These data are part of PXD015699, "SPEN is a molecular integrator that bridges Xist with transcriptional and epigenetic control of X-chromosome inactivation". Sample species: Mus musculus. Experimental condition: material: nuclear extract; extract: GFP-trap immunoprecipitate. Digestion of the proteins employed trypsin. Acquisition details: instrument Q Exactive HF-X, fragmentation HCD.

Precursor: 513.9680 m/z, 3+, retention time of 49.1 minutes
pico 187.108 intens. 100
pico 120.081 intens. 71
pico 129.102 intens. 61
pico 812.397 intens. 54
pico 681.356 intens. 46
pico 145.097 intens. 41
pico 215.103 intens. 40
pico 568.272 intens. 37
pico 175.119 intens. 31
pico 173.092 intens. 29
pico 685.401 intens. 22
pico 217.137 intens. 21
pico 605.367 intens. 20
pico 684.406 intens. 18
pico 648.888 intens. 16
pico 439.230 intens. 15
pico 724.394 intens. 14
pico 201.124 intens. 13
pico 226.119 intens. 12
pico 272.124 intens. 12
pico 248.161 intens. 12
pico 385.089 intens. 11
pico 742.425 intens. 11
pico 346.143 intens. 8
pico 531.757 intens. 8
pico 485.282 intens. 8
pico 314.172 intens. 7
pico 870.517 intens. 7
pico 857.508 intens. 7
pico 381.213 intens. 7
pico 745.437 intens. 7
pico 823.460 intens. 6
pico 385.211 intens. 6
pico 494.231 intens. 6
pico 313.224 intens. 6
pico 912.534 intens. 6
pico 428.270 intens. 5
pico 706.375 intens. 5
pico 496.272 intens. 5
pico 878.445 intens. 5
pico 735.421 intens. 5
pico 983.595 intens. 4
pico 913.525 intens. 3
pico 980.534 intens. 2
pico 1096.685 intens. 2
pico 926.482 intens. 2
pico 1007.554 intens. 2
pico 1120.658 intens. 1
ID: ATAAELLKHPFLTK
Reliability: 0.99
Modified residues: none | Elemental formula: C72H118N18O19 | Monoisotopic mass: 1538.8821 Da | Precursor error: +0.1 ppm | Cleavages seen: 8 of 13 | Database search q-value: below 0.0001 | Protein: Serine/threonine-protein kinase PAK 4 (Pak4, Q8BTW9) | Taxon: Mus musculus | Order taken from the database: A1-T2, A4-E5, P10-L12, T13-K14
Peak annotations:
y2: 248.161
y5: 605.367
y6: 742.425
y7: 870.517
y8: 983.595
y9: 1096.685
y11^2: 648.888
y12^2: 684.406
b2: 173.092
y1-18: 129.102
b3-18: 226.119
a2: 145.097
int. AAE: 272.124
int. AEL: 314.172
int. AAEL: 385.211
imm F: 120.081
Probable second peptide in the scan: DVMLETYR (2+, m/z 513.75): y1 175.119, b2 215.103, b3 346.143, y3 439.230, y4 568.272, y5 681.356, y6 812.397